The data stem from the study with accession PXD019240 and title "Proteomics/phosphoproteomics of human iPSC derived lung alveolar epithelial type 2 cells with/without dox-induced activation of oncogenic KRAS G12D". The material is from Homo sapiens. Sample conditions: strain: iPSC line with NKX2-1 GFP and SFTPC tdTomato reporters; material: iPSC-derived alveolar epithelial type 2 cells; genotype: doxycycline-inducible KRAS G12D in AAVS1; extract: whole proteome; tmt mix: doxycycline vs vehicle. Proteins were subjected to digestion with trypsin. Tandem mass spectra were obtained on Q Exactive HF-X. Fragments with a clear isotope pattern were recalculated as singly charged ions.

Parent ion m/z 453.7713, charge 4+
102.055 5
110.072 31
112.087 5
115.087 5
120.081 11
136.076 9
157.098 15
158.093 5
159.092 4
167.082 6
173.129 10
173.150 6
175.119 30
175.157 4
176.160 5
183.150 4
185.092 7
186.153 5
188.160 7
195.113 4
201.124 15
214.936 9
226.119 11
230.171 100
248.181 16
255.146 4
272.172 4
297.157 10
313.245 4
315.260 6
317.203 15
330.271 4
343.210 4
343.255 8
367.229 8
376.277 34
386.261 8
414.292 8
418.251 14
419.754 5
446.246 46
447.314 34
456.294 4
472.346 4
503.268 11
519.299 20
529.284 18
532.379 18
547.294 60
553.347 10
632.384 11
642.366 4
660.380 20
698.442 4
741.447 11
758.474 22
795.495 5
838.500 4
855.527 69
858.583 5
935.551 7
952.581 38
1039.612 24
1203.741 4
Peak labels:
* 175.12 = y1
* 532.38 = y2
* 758.47 = y4
* 855.53 = y5
* 952.58 = y6
* 1039.61 = y7
* 317.20 = b1
* 446.25 = b2
* 547.29 = b3
* 660.38 = b4
* 158.09 = y1-NH3
* 741.45 = y4-NH3
* 838.50 = y5-NH3
* 419.75 = y5-NH3(2+)
* 935.55 = y6-NH3
* 529.28 = b3-H2O
* 642.37 = b4-H2O
* 418.25 = a2
* 519.30 = a3
* 632.38 = a4
* 157.10 = internal SP-CO
* 167.08 = internal SP-H2O
* 173.13 = internal LS-CO
* 185.09 = internal SP
* 195.11 = internal PP
* 201.12 = internal LS
* 102.06 = E immonium
* 112.09 = R-NH3 immonium
* 230.17 = tag ion
Interpretation: [+229.1629]-SETILSPPPEK[+229.1629]R (0.99)
Modified residues: a TMT 6/10/11-plex tag on the N-terminus and a TMT 6/10/11-plex tag on K11
Molecular formula: C75[13C]8H140N18[15N]2O24
Theoretical neutral mass: 1811.0558 Da
Mass error: +0.1 ppm
Matched intensity: 66%
Protein match: Core histone macro-H2A.2 (MACROH2A2, Q9P0M6)
Protein positions: 124-135
Precursor neutral mass: 1811.056 Da